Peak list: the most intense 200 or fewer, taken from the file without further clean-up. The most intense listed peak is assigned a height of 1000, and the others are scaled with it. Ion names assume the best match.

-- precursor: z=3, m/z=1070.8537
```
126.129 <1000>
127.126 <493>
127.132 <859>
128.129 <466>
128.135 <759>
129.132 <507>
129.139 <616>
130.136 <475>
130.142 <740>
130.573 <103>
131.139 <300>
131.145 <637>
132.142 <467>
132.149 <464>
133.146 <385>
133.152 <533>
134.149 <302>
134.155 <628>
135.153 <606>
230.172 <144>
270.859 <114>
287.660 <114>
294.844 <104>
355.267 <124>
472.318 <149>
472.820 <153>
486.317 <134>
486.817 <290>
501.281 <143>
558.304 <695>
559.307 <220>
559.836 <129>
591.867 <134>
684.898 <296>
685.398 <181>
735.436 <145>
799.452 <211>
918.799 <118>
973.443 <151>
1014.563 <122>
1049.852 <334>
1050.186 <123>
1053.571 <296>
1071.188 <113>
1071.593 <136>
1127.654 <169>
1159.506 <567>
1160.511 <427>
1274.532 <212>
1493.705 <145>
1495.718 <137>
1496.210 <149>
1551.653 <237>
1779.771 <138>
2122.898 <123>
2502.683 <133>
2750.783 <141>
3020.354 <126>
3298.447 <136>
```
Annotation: [(126.129, "tag reporter"), (127.132, "tag reporter"), (128.135, "tag reporter"), (130.142, "tag reporter"), (558.304, "y6"), (131.145, "tag reporter"), (134.155, "tag reporter"), (129.139, "tag reporter"), (135.153, "tag reporter"), (1159.506, "y12"), (133.152, "tag reporter"), (129.132, "tag reporter"), (127.126, "tag reporter"), (130.136, "tag reporter"), (132.142, "tag reporter"), (128.129, "tag reporter"), (132.149, "tag reporter"), (1160.511, "y12 13C"), (133.146, "tag reporter"), (134.149, "tag reporter"), (131.139, "tag reporter"), (559.307, "y6 13C"), (1274.532, "y13"), (973.443, "y10"), (501.281, "y5"), (486.317, "b3++"), (559.836, "b4++")]
Candidates:
1. (+304.21)-K(+304.21)AYM(+15.99)QGEVEFEDGENGEDGAASPR, good, 90%
Calculated mass: 3209.5068 Da; Mass error: +10.1 ppm; Matched intensity: 72%; Organism: Mus musculus; Precursor neutral mass: 3209.539 Da

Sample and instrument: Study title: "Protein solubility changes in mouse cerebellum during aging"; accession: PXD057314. Sample organism: Mus musculus. Conditions of this sample: run type: fraction series; material: cerebellum; fraction: 54. Proteins were proteolysed with trypsin. The peptide ions were fragmented by HCD; the mass spectrometer was Orbitrap Exploris 480.